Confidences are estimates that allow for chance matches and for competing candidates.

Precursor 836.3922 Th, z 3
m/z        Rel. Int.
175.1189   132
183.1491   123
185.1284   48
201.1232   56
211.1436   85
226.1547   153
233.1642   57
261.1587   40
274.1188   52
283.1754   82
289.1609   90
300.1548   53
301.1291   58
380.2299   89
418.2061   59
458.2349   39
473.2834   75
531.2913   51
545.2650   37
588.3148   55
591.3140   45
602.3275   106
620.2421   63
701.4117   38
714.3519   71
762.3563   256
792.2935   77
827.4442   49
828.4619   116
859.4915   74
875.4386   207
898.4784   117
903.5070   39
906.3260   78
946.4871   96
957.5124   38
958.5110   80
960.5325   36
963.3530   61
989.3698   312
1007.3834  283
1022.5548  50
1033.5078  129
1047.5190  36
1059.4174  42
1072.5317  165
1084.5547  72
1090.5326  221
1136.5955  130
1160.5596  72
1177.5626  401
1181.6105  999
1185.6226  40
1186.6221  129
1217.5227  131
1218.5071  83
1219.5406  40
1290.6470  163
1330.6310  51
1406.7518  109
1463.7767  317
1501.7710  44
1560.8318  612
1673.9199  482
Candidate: HYGFDGDNTPIISGSALC(cam)ALENR (0.99)
Modifications: carbamidomethylation on C18 | Molecular formula: C107H163N31O37S | Calculated mass: 2506.1547 Da | Precursor error: +0.0 ppm | Intensity explained: 37% | Bonds covered: 16 of 22 | Protein match: Elongation factor Tu (G4V780) | Position in protein: 194-216
Fragment assignments: 175.12 y1, 289.16 y2, 301.13 b2, 418.21 y3, 531.29 y4, 602.33 y5, 620.24 b5, 762.36 y6, 792.29 b7, 875.44 y7, 946.49 y8, 989.37 b9-H2O, 1007.38 b9, 1033.51 y9, 1072.53 y10-H2O, 1090.53 y10, 1177.56 y11, 1217.52 b11, 1290.65 y12

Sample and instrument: Organism(s): Schistosoma mansoni. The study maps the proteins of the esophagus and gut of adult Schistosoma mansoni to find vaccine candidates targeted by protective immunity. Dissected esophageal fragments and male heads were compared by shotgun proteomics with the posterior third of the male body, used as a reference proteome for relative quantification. Experimental condition: material: male head; time: adult, 45 days after mouse infection; sex: male. Cleaved with trypsin.